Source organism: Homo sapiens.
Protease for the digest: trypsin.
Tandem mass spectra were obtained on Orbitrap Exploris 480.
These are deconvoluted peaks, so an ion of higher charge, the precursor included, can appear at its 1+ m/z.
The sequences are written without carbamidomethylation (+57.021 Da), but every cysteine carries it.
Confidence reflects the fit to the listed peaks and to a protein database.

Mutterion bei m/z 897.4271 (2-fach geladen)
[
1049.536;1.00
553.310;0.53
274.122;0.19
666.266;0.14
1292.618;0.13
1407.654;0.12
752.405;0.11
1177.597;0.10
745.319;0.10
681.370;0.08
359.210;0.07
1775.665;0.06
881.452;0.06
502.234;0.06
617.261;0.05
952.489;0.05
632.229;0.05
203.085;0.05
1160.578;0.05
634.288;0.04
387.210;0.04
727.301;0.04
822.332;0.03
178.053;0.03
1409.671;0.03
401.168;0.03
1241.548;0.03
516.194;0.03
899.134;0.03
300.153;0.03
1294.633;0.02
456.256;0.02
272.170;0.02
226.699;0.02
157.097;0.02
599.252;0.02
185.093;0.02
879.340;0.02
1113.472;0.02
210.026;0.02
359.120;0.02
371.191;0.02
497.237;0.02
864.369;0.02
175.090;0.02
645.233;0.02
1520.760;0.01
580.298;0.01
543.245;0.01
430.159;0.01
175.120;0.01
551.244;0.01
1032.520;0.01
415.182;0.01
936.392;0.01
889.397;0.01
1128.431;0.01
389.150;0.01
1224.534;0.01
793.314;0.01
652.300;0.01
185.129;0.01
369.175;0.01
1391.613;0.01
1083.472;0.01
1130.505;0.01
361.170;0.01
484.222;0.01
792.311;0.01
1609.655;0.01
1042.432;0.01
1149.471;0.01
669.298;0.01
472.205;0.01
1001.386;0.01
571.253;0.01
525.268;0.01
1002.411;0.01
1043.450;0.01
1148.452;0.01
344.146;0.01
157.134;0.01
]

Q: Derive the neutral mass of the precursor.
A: It comes to 1792.840 Da, via (m/z − 1.00728) × 2.

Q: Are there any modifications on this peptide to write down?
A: No, none.

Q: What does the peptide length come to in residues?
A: Peptide length = 17 residues.

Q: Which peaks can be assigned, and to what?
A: 175.120 y1 +R; 272.170 y2 +P; 359.210 y3 +S; 456.256 y4 +P; 553.310 y5 +P; 681.370 y6 +Q; 752.405 y7 +A; 881.452 y8 +E; 952.489 y9 +A; 1049.536 y10 +P; 525.268 y10^2+; 1177.597 y11 +Q; 1292.618 y12 +D; 1407.654 y13 +D; 203.085 b2 +MA; 274.122 b3 +A; 387.210 b4 +L; 502.234 b5 +D; 617.261 b6 +D; 745.319 b7 +Q; 1241.548 b12; 1032.520 y10-NH3; 1160.578 y11-NH3; 580.298 y11-H2O^2+; 484.222 b5-H2O; 599.252 b6-H2O; 727.301 b7-H2O; 1224.534 b12-NH3; 175.090 a2; 157.097 int. PS-CO; 157.134 int. AL-CO; 185.093 int. PS; 185.129 int. AL; 300.153 int. ALD; 344.146 int. LDD; 359.120 int. DDQ; 369.175 int. PAEA; 371.191 int. AALD; 415.182 int. ALDD; 472.205 int. LDDQ; 497.237 int. PAEAQ

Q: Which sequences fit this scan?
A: MAALDDQPAEAQPPSPR
Conf.: 99%

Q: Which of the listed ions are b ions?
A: b2, b3, b4, b5, b6, b7 and b12.